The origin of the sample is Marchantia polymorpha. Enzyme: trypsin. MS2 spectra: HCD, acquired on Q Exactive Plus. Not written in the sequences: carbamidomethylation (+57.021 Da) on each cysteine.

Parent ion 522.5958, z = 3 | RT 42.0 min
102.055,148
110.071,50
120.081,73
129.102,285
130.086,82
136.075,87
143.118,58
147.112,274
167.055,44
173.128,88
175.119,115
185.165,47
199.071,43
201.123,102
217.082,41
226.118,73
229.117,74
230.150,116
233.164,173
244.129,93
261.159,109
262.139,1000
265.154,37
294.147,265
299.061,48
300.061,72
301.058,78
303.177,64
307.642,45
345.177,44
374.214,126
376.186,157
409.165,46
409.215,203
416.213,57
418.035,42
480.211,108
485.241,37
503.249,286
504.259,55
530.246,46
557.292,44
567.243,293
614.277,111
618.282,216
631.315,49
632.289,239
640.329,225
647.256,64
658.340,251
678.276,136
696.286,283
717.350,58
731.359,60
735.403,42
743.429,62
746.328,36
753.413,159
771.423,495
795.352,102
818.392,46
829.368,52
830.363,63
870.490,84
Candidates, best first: {"KLEEGTLVESADM[Oxidation]K": "near certain"}
Bonds covered: 8 of 13; Protein match: isopentenyl-diphosphate Delta-isomerase (AXG93_745s1210, A0A176VQY4); Protein's organism: Marchantia polymorpha; Precursor neutral mass: 1564.766 Da; Order not fixed by the main ion series: K1-G5, A11-D12
Assigned peaks:
* 147.112 = y1+ +K
* 294.147 = y2+ +M[Oxidation]
* 480.211 = y4+ +AD
* 567.243 = y5+ +S
* 696.286 = y6+ +E
* 795.352 = y7+ +V
* 557.292 = b5+
* 658.340 = b6+ +T
* 771.423 = b7+ +L
* 870.490 = b8+ +V
* 129.102 = y1-H2O+
* 130.086 = y1-NH3+
* 230.150 = y2-CH4SO+
* 345.177 = y3-CH4SO+
* 416.213 = y4-CH4SO+
* 632.289 = y6-CH4SO+
* 678.276 = y6-H2O+
* 731.359 = y7-CH4SO+
* 640.329 = b6-H2O+
* 753.413 = b7-H2O+
* 743.429 = a7+
* 102.055 = imm E